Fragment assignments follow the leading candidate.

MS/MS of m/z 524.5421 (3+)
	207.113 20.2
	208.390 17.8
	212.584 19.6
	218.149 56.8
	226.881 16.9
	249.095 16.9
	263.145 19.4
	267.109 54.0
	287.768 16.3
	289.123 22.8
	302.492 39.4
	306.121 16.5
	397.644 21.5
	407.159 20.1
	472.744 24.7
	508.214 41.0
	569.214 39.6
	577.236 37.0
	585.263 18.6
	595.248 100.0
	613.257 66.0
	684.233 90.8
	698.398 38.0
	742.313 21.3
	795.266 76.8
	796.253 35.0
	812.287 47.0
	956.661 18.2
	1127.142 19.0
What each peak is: 218.149 is y2+ +AK | 684.233 is y5+ +DC(cys)E | 812.287 is y6+ +Q | 267.109 is b2+ +HE | 613.257 is b6+ | 795.266 is y6-NH3+ | 397.644 is y6-H2O++ | 249.095 is b2-H2O+ | 306.121 is b3-H2O+ | 508.214 is b5-H2O+ | 595.248 is b6-H2O+ | 742.313 is b7-H2O+ | 585.263 is a6+
Candidate sequences:
* HEGTTSFQDC(cys)EAK (very likely, 85%)
* anything else (long shot, 15%)
PTMs: cysteinylation on C10; Chemical formula: C62H94N18O26S2; From protein: Signal peptide, CUB and EGF-like domain-containing protein 1 (SCUBE1, Q8IWY4); Protein positions: 728-740; Protein's organism: Homo sapiens; Residues whose order the peaks leave open: H1-E2, G3-S6, D9-E11, A12-K13

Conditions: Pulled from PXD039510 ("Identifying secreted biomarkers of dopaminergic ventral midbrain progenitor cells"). The biological source of the sample is Homo sapiens. Conditions of this sample: method: label-free LC-MS/MS, Q Exactive HF-X. Digestion of the proteins employed trypsin. These are HCD spectra.